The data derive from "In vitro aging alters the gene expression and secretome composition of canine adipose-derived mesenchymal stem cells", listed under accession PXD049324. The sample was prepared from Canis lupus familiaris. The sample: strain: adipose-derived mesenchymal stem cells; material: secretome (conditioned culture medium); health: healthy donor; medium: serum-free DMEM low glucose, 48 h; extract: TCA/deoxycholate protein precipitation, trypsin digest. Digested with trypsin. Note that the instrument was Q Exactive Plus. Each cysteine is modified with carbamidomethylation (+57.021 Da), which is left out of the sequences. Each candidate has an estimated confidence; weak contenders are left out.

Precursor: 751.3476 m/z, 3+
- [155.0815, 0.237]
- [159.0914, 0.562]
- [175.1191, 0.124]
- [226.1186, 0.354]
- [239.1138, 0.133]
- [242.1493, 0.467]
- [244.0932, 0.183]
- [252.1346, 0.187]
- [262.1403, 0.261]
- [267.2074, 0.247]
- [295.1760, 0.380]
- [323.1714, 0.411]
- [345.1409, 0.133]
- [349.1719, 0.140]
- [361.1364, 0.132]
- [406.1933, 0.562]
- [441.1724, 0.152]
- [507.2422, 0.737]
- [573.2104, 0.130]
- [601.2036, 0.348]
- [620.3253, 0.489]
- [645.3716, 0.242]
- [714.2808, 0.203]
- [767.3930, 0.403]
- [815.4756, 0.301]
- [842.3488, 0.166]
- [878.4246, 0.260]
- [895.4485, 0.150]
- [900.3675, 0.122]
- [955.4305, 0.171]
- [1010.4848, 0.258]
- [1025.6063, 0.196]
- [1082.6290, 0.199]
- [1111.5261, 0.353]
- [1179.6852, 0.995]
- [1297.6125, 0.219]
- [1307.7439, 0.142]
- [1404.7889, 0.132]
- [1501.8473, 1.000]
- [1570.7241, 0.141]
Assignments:
262.1403: y2 +DK
349.1719: y3 +S
406.1933: y4 +G
507.2422: y5 +T
620.3253: y6 +L
767.3930: y7 +F
895.4485: y8 +Q
1010.4848: y9 +D
1111.5261: y10 +T
1297.6125: y11 +W
1570.7241: y13 +CL
242.1493: b2 +LQ
842.3488: b7
955.4305: b8 +L
878.4246: y8-NH3
239.1138: int(TH)
244.0932: int(DQ)
345.1409: int(TDQ)
361.1364: int(TGSD)
441.1724: int(SDTH)
159.0914: immonium W
Proposed peptides:
  LQSDTHCLWTDQFLTGSDK, secure, 99%
Formula: C97H146N26O34S
Explained intensity: 51%
Bonds covered: 13 of 18
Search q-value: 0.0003
Source protein: Metalloproteinase inhibitor 1 (TIMP1, A0A8C0N3C9)
Location: 212-230